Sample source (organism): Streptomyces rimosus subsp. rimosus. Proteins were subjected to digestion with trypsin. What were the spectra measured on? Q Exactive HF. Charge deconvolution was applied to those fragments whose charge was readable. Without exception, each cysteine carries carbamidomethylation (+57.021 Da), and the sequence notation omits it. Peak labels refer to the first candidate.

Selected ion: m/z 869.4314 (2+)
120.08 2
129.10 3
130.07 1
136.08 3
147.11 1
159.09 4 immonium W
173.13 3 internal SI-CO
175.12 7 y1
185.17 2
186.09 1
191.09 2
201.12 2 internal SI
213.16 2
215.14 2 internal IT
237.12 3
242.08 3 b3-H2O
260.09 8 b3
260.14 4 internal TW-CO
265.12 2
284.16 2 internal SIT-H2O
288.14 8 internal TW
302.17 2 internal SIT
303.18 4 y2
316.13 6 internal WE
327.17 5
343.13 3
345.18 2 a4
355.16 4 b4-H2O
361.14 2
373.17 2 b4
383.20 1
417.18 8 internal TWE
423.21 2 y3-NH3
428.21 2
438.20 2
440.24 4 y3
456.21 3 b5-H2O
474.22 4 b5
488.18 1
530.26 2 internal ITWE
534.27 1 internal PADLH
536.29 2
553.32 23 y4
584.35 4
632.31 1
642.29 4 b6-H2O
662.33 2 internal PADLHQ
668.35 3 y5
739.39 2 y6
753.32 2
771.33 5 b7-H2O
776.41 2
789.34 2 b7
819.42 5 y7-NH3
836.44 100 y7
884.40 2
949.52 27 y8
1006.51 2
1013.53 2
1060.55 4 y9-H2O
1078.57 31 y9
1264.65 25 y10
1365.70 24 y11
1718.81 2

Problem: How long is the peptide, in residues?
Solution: Residue count: 15.

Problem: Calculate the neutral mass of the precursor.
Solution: The expression (m/z − 1.00728) × 2 evaluates to 1736.848 Da.

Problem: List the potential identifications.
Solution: GDSITWEIPADLHQR
ID confidence: very high

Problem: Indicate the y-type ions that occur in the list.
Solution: y1, y2, y3, y4, y5, y6, y7, y8, y9, y10 and y11.

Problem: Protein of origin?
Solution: Tyrocidine synthase 3 (tycC3, A0ABY3YY77), residues 2277 to 2291.